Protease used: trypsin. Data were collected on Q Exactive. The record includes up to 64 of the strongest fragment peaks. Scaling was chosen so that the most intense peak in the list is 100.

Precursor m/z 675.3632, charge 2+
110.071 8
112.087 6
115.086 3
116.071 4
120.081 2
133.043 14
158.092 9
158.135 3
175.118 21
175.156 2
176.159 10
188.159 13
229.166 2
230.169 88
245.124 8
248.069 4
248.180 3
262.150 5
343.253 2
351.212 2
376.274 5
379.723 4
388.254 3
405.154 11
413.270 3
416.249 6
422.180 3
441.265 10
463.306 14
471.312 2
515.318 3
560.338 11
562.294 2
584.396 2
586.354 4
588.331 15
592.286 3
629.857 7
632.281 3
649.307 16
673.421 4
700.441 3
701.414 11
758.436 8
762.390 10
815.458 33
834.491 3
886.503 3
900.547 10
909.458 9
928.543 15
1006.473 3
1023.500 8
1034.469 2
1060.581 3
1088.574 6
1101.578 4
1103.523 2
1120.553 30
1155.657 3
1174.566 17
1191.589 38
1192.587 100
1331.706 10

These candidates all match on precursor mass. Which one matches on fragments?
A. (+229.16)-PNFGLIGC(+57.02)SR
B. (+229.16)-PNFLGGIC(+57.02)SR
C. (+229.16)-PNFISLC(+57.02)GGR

Candidate B: (+229.16)-PNFLGGIC(+57.02)SR.

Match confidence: 99%
Annotation:
Imm-R-NH3	112.09
Imm-F	120.08
Imm-C(cam)	133.04
y(1)-NH3	158.09
y(1)	175.12
tag ion	230.17
y(2)-NH3	245.12
y(2)	262.15
y(3)-NH3	405.15
a(2)	413.27
y(3)	422.18
b(2)	441.27
a(3)	560.34
b(3)	588.33
y(5)	592.29
y(6)-NH3	632.28
y(6)	649.31
a(4)	673.42
b(4)	701.41
b(5)	758.44
y(7)	762.39
b(6)	815.46
a(7)	900.55
y(8)	909.46
b(7)	928.54
y(9)-NH3	1006.47
y(9)	1023.50
a(8)	1060.58
b(8)	1088.57